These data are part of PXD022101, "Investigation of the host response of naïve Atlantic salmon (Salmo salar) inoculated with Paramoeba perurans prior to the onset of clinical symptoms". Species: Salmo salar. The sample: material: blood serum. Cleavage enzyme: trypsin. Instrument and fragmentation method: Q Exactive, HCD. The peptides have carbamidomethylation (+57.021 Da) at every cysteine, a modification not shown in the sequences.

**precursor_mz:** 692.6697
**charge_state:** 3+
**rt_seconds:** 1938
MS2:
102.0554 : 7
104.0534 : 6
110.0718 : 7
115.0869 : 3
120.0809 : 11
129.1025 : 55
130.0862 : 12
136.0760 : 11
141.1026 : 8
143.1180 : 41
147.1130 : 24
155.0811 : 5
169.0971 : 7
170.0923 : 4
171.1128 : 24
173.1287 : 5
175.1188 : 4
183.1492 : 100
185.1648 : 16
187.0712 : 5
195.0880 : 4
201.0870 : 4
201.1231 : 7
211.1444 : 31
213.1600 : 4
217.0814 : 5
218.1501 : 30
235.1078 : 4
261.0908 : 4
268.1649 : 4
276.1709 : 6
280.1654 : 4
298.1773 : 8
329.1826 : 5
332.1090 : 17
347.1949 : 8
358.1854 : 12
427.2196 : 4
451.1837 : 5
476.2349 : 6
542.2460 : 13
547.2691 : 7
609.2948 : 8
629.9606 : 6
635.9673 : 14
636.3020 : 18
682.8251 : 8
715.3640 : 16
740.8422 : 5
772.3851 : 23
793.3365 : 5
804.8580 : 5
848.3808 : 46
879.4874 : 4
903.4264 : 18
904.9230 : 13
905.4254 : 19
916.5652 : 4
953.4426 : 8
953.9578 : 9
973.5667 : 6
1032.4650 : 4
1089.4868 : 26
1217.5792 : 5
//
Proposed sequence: VAPLSEDFKGQ(+0.98)MGPAAEEAK
Confidence: very strong, 99%
Mods: deamidation on Q11
Monoisotopic mass: 2074.9881 Da
Precursor error: -0.4 ppm
Share of listed intensity explained: 87%
Cleavages seen: 16 of 19
Neutral mass: 2074.987 Da
Residues whose order the peaks leave open: V1-A2, E6-D7, P14-A15
Matched peaks:
immonium E	102.0554
immonium M	104.0534
immonium F	120.0809
y1-H2O+	129.1025
y1-NH3+	130.0862
int AP-CO	141.1026
a2+	143.1180
y1+	147.1130
int GP	155.0811
int AP	169.0971
b2+	171.1128
int PL-CO	183.1492
int GQ(+0.98)	187.0712
int AE	201.0870
y2-NH3+	201.1231
int PL	211.1444
int SE	217.0814
y2+	218.1501
int Q(+0.98)M	261.0908
b3+	268.1649
int FK	276.1709
int PLS-H2O	280.1654
int PLS	298.1773
y3-H2O+	329.1826
int SED	332.1090
y3+	347.1949
y7++	358.1854
int PLSE	427.2196
y4+	476.2349
int PLSED	542.2460
y5+	547.2691
y12++	609.2948
y18+++	635.9673
y18+++ isotope	636.3020
y13++	682.8251
y7+	715.3640
y8+	772.3851
y15++	804.8580
y16++	848.3808
y9+	903.4264
y17++	904.9230
y17++ isotope	905.4254
y18++	953.4426
y10+	1032.4650
y11+	1089.4868
y12+	1217.5792